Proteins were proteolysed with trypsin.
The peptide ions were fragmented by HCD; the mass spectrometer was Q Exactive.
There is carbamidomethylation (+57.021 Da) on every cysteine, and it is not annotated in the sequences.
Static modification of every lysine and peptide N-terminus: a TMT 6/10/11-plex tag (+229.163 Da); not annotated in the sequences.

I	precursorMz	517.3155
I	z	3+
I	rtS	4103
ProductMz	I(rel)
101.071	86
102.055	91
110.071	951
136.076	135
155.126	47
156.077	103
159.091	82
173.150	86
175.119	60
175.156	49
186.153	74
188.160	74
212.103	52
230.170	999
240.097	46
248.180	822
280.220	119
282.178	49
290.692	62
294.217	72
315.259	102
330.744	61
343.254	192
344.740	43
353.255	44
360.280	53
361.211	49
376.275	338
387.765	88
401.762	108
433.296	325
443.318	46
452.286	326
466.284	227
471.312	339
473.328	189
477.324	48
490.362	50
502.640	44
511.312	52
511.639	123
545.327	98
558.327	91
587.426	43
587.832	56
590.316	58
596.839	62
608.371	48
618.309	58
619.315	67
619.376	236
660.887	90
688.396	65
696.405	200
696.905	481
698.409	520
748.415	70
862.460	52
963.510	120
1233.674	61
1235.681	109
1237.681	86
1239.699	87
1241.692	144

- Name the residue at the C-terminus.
  That is lysine (K).

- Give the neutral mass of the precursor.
  Neutral mass: 1548.925 Da; formula: (m/z − 1.00728) × 3.

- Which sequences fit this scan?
  KTNEWGK
Estimated probability: 0.99

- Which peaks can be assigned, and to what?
  - 230.170: cleaved tag
- 376.275: y1
- 433.296: y2
- 619.376: y3
- 466.284: b4++
- 511.639: precursor-NH3+++
- 963.510: y6
- 401.762: b3++
- 102.055: E immonium
- 159.091: W immonium
- 294.217: b1++
- 748.415: y4
- 587.832: b6++
- 862.460: y5
- 511.312: precursor-H2O+++
- 587.426: b1
- 344.740: b2++

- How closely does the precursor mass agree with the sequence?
  Against the calculated m/z of 517.3150, the error is +0.9 ppm.

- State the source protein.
  Collagen alpha-2(I) chain (Col1a2, Q01149), residues 1326 to 1332.

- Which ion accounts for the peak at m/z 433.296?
  m/z 433.296 is y2: the last 2 residues (GK), charge 1+.

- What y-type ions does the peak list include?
  y1, y2, y3, y4, y5 and y6.